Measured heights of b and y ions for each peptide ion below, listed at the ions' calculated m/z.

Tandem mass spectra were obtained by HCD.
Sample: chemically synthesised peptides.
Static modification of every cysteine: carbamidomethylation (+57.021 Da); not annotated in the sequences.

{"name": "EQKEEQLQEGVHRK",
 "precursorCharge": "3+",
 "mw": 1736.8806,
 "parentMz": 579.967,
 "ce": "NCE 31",
 "m_z": [220.640, 258.108, 298.685, 303.214, 363.206, 427.236, 440.273, 483.778, 539.341, 547.807, 571.770, 596.363, 612.328, 676.849, 725.405, 740.897, 772.347, 796.395, 853.464, 885.431],
 "rel_int": [150, 250, 250, 150, 200, 150, 300, 100, 100, 150, 250, 650, 300, 750, 850, 1000, 100, 150, 300, 100],
 "ann": ["y3 2+", "b2", "y5 2+", "y2", "y6 2+", "y7 2+", "y3", "y8 2+", "y4", "y9 2+", "b9 2+", "y5", "y10 2+", "y11 2+", "y6", "y12 2+", "b6", "b13 2+", "y7", "b7"]}

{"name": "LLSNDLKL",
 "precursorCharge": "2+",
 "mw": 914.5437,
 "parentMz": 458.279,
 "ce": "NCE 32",
 "m_z": [132.102, 227.175, 260.197, 314.207, 373.281, 392.732, 401.737, 488.308, 543.277, 602.351, 689.383, 784.456, 802.467],
 "rel_int": [100, 280, 580, 20, 220, 20, 20, 80, 90, 90, 1000, 60, 320],
 "ann": ["y1", "b2", "y2", "b3", "y3", "b7 2+", "y7 2+", "y4", "b5", "y5", "y6", "b7", "y7"]}

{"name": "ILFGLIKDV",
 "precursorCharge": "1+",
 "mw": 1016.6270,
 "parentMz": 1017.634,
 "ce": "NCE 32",
 "m_z": [227.175, 361.208, 431.265, 474.292, 544.349, 657.433, 791.466, 900.555, 904.550],
 "rel_int": [250, 450, 1000, 170, 630, 130, 150, 260, 100],
 "ann": ["b2", "y3", "b4", "y4", "b5", "b6", "y7", "b8", "y8"]}

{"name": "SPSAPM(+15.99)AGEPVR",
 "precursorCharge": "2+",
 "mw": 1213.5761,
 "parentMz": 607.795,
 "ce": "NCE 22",
 "m_z": [175.119, 185.092, 272.124, 343.161, 371.240, 436.718, 472.237, 515.753, 557.304, 564.279, 587.249, 628.341, 658.286, 715.308, 775.377, 844.351, 872.429, 943.467, 1030.499, 1040.472],
 "rel_int": [50, 120, 70, 400, 150, 620, 110, 150, 80, 150, 20, 60, 40, 10, 20, 110, 1000, 100, 160, 50],
 "ann": ["y1", "b2", "b3", "b4", "y3", "y8 2+", "y9 2+", "y10 2+", "y5", "y11 2+", "b6", "y6", "b7", "b8", "y7", "b9", "y8", "y9", "y10", "b11"]}

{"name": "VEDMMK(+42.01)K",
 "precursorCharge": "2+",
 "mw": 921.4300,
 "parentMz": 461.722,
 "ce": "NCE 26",
 "m_z": [147.113, 229.118, 317.218, 344.145, 448.259, 579.299, 694.326, 823.369],
 "rel_int": [60, 340, 170, 90, 150, 170, 1000, 550],
 "ann": ["y1", "b2", "y2", "b3", "y3", "y4", "y5", "y6"]}

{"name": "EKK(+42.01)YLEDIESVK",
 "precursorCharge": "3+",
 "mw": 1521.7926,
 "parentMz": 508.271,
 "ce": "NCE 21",
 "m_z": [147.113, 246.181, 288.174, 333.213, 345.687, 352.703, 410.208, 417.224, 428.250, 462.256, 466.750, 474.737, 531.279, 575.340, 591.314, 633.335, 639.317, 690.367, 697.382, 704.398, 819.409, 833.440, 932.494, 948.467],
 "rel_int": [80, 20, 90, 140, 100, 70, 90, 130, 10, 470, 80, 90, 30, 280, 80, 40, 10, 1000, 20, 40, 580, 10, 20, 50],
 "ann": ["y1", "y2", "y5 2+", "y3", "y6 2+", "b5 2+", "y7 2+", "b6 2+", "b3", "y4", "y8 2+", "b7 2+", "b8 2+", "y5", "b4", "y10 2+", "b10 2+", "y6", "y11 2+", "b5", "y7", "b6", "y8", "b7"]}

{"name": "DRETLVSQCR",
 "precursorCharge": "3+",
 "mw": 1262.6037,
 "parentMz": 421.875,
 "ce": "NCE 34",
 "m_z": [175.119, 272.135, 275.624, 325.158, 335.150, 401.178, 463.208, 502.226, 550.240, 615.310, 649.309, 714.378],
 "rel_int": [170, 30, 40, 10, 150, 40, 160, 400, 1000, 560, 190, 60],
 "ann": ["y1", "b2", "y4 2+", "y5 2+", "y2", "b3", "y3", "b4", "y4", "b5", "y5", "b6"]}

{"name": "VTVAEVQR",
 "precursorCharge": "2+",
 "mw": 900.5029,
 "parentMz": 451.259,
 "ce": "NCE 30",
 "m_z": [175.119, 201.123, 300.192, 303.178, 351.201, 371.229, 402.246, 531.289, 602.326, 701.394, 802.442],
 "rel_int": [120, 400, 20, 50, 30, 30, 140, 350, 970, 1000, 370],
 "ann": ["y1", "b2", "b3", "y2", "y6 2+", "b4", "y3", "y4", "y5", "y6", "y7"]}

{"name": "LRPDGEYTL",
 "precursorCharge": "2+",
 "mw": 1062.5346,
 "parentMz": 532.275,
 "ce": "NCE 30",
 "m_z": [132.102, 233.150, 270.192, 334.672, 396.213, 416.203, 466.727, 482.272, 539.294, 668.336, 794.357, 831.400, 932.447],
 "rel_int": [400, 650, 150, 40, 30, 60, 450, 120, 40, 840, 40, 1000, 320],
 "ann": ["y1", "y2", "b2", "b6 2+", "y3", "b7 2+", "b8 2+", "b4", "b5", "b6", "y7", "b7", "b8"]}

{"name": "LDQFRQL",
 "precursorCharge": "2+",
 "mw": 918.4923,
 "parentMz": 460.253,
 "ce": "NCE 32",
 "m_z": [132.102, 229.118, 260.160, 357.177, 416.262, 563.330, 660.346, 691.389, 788.405, 806.416],
 "rel_int": [140, 140, 20, 50, 150, 440, 50, 760, 80, 1000],
 "ann": ["y1", "b2", "y2", "b3", "y3", "y4", "b5", "y5", "b6", "y6"]}

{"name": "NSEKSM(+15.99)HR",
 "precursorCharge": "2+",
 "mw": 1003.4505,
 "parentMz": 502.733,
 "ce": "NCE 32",
 "m_z": [175.119, 202.082, 312.178, 331.125, 337.674, 402.195, 445.711, 459.220, 546.245, 674.340, 803.383, 830.346, 890.415],
 "rel_int": [730, 430, 190, 220, 350, 270, 840, 200, 1000, 620, 400, 70, 70],
 "ann": ["y1", "b2", "y2", "b3", "y5 2+", "y6 2+", "y7 2+", "b4", "y4", "y5", "y6", "b7", "y7"]}